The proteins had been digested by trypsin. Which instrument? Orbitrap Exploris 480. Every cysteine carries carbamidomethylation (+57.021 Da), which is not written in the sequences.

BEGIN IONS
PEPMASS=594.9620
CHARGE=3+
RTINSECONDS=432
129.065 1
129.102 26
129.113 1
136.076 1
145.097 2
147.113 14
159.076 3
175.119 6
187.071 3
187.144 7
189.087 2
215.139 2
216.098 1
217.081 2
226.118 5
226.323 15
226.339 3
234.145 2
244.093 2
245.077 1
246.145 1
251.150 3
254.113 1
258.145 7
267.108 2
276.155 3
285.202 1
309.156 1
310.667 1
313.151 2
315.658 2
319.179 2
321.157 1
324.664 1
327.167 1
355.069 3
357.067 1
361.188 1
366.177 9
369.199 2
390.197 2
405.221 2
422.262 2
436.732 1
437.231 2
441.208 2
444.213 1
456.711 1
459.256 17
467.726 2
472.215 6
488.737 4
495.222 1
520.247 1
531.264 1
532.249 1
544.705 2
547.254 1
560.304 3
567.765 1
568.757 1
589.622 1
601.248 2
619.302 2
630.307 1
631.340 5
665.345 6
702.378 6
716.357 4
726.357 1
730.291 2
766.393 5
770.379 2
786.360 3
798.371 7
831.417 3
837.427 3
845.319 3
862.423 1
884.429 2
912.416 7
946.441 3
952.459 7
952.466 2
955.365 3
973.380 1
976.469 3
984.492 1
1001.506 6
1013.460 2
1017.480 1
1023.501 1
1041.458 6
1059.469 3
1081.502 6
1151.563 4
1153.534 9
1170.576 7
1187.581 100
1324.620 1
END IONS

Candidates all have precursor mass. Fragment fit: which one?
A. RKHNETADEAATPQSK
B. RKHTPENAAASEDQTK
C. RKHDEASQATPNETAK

RKHNETADEAATPQSK, listed as A. A count of matched b and y ions gives 17 for A, 3 for B and 6 for C.

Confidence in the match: 0.99
What each peak is: y(1) at 147.113 | y(2) at 234.145 | y(4) at 459.256 | y(5) at 560.304 | y(6) at 631.340 | y(7) at 702.378 | y(8) at 831.417 | y(9) at 946.441 | y(10) at 1017.480 | b(2) at 285.202 | b(3) at 422.262 | b(5) at 665.345 | b(6) at 766.393 | b(7) at 837.427 | b(8) at 952.459 | b(9) at 1081.502 | b(12) at 1324.620 | y(1)-H2O at 129.102 | b(5)-NH3²⁺ at 324.664 | b(8)-H2O²⁺ at 467.726 | b(9)-H2O²⁺ at 532.249 | b(10)-H2O²⁺ at 567.765 | a(1) at 129.113 | int. TPQ-H2O at 309.156 | int. PQS at 313.151 | int. TPQ at 327.167
Probable co-eluting peptide: GEERPTQNEK (2+), giving b(2) at 187.071 | y(2) at 276.155 | y(3) at 390.197 | b(4) at 472.215 | y(5) at 619.302 | y(6) at 716.357 | b(7) at 798.371 | b(8) at 912.416 | y(8) at 1001.506 | b(9) at 1041.458